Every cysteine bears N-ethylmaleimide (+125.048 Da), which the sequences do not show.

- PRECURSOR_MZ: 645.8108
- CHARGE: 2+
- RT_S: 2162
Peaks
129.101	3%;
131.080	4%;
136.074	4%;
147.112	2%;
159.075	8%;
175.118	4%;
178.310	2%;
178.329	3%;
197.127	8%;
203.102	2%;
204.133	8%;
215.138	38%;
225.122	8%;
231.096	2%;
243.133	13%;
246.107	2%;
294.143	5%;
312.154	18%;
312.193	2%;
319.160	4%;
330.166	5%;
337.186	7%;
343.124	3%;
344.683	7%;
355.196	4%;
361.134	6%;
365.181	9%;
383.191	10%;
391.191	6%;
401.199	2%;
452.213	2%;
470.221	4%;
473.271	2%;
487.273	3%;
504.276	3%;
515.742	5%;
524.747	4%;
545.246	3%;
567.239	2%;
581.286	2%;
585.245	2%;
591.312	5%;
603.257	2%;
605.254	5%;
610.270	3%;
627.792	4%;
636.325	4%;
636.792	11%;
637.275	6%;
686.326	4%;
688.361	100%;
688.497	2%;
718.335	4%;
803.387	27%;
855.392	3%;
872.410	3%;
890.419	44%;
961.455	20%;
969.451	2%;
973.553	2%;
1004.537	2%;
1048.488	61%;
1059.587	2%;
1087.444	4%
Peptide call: ELSASDPSLSER - 0.99
Calculated monoisotopic mass: 1289.6099 Da; Precursor error: -2.2 ppm; Matched intensity: 75%; Observed mass: 1289.607 Da
What each peak is:
- y1, 175.118
- y3, 391.191
- y4, 504.276
- y5, 591.312
- y6, 688.361
- y6(2+), 344.683
- y7, 803.387
- y8, 890.419
- y9, 961.455
- y10, 1048.488
- y10(2+), 524.747
- y11(2+), 581.286
- b2, 243.133
- b3, 330.166
- b4, 401.199
- b6, 603.257
- y8-H2O, 872.410
- y10-H2O(2+), 515.742
- b2-H2O, 225.122
- b3-H2O, 312.154
- b4-H2O, 383.191
- b5-H2O, 470.221
- b6-H2O, 585.245
- b10-H2O, 969.451
- a2, 215.138
- internal SA-CO, 131.080
- internal SA, 159.075
- internal SAS, 246.107
- internal SASD, 361.134

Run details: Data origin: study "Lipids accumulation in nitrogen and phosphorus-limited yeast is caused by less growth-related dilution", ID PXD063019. The study's record names Yarrowia lipolytica and Rhodotorula toruloides. The enzyme used for digestion was trypsin. How were the ions fragmented? By HCD.